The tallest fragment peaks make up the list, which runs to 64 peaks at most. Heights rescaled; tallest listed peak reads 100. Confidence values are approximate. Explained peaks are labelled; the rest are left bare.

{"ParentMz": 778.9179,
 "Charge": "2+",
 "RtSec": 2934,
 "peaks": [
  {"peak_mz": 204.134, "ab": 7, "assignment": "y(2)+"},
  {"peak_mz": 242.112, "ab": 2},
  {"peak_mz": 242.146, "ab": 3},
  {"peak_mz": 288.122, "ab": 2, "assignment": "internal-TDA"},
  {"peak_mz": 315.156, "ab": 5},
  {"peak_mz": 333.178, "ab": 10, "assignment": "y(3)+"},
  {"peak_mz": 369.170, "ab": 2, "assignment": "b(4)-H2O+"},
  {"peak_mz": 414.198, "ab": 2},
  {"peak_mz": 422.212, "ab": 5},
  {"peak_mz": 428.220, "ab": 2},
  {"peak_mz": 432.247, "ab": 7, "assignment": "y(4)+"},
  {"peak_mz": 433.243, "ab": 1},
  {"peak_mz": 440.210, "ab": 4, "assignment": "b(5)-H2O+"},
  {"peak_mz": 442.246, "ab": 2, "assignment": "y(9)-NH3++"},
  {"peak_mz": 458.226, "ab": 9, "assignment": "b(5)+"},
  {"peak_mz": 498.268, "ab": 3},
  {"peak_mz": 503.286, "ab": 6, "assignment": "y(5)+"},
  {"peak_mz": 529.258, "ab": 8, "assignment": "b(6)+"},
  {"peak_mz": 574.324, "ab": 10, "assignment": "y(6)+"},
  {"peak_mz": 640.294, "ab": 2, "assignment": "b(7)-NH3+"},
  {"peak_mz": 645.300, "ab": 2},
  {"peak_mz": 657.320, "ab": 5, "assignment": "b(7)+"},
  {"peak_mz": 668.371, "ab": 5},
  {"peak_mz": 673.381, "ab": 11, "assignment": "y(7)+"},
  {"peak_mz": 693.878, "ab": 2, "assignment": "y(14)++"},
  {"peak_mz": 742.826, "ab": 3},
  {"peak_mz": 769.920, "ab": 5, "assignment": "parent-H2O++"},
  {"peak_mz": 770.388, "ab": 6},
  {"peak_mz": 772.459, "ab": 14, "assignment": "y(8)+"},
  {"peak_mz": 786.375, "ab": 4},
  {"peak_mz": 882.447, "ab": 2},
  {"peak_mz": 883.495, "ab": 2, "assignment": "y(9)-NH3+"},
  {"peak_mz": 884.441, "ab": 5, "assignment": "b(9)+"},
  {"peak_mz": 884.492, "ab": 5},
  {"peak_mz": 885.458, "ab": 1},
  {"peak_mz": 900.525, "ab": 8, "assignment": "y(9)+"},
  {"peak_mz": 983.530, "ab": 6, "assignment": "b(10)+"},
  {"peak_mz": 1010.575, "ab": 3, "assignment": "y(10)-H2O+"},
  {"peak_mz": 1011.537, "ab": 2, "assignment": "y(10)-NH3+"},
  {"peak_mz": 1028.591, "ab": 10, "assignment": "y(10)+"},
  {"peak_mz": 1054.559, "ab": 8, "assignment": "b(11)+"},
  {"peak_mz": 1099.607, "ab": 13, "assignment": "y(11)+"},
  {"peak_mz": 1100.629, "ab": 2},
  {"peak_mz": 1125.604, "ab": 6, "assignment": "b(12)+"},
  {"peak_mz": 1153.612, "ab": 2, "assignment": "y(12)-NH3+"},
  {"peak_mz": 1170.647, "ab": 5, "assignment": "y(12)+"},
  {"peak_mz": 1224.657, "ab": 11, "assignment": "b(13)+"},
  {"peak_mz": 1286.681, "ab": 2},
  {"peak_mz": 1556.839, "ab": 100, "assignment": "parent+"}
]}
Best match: GLTDAAQQVVAAVEGK (confident, 99%)
Monoisotopic mass: 1555.8206 Da
Precursor error: +0.4 ppm
Bonds covered: 12 of 15
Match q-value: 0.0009
Protein's organism: Escherichia coli
Observed mass: 1555.821 Da
Order not fixed by the main ion series: G1-L2, T3-D4, G15-K16

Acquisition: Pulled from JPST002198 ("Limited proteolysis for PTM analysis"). A mycobacterial DNA-binding protein with a long lysine-rich intrinsically disordered region was analysed for post-translational modifications by limited trypsin proteolysis. The native mycobacterial protein was compared with a recombinant version expressed in E. coli, which lacked the lysine methylation. Digestion was done with trypsin. Measurements were performed with TripleTOF 5600 as the instrument.